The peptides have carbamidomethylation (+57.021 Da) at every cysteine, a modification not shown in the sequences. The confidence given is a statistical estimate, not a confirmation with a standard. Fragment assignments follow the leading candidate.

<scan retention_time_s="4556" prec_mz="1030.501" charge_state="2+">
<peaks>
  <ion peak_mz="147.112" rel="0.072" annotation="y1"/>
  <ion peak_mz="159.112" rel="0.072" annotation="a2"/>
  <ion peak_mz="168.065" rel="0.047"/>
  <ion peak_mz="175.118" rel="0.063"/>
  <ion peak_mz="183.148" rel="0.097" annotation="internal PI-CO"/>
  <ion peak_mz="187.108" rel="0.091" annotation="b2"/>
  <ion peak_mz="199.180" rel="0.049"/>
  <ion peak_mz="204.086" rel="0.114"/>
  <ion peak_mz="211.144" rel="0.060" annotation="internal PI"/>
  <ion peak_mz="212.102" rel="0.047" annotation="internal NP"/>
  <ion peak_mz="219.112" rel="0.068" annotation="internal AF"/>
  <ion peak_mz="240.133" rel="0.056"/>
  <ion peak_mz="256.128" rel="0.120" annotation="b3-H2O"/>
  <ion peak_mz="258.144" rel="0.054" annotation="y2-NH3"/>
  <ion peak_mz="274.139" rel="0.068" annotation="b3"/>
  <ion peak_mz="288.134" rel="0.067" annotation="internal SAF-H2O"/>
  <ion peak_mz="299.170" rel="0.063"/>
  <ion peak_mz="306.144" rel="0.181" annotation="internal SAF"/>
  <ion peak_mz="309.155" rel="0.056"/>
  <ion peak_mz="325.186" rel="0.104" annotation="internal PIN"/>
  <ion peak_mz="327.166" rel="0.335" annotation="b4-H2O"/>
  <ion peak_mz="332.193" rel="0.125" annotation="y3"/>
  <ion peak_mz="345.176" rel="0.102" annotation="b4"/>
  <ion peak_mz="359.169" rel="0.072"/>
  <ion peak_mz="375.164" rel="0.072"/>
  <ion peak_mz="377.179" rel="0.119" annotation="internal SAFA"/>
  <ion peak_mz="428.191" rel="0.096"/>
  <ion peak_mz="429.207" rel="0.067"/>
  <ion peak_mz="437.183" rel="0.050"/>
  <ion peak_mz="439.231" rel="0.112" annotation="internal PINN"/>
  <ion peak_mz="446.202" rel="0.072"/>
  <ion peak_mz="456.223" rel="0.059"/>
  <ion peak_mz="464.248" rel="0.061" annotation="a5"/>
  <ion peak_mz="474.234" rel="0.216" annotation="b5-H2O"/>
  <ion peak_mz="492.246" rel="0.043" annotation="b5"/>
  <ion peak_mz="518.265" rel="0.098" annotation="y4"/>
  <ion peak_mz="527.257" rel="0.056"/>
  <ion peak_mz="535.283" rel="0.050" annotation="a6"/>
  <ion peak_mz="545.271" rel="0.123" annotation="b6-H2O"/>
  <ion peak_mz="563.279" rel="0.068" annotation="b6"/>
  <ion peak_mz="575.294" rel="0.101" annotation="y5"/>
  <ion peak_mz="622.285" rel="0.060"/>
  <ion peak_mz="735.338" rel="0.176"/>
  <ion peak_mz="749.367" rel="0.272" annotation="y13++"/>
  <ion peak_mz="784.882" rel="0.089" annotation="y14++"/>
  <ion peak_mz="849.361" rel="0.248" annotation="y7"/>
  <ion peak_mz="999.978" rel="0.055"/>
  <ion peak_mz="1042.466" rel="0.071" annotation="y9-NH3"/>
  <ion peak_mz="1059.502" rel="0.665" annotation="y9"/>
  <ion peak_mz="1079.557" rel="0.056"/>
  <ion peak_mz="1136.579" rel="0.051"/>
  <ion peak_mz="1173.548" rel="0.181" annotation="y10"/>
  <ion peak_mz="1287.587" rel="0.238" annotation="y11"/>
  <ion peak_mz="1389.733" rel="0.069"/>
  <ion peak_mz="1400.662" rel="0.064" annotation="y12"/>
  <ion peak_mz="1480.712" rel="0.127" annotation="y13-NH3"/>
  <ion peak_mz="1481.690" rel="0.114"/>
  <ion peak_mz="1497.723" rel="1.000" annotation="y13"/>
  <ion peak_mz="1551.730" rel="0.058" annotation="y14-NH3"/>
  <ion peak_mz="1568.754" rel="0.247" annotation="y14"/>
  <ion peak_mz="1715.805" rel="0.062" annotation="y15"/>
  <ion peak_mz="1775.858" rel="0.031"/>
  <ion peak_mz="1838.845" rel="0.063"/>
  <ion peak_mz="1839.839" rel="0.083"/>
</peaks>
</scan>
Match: SVSAFAPINNPINCGWGQK
Confidence: confident
Lower-ranked matches: none found
Calculated monoisotopic mass: 2058.9945 Da
Intensity explained: 77%
Cleavages seen: 14 of 18
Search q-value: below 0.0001
From protein: S-formylglutathione hydrolase (A0A7M7Q0H1)
Position in protein: 169-187
Organism: Nasonia vitripennis

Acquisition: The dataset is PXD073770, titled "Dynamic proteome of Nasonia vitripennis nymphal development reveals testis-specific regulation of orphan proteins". The analysed material came from Nasonia vitripennis. Digestion protease: trypsin. For these measurements the instrument was Q Exactive HF.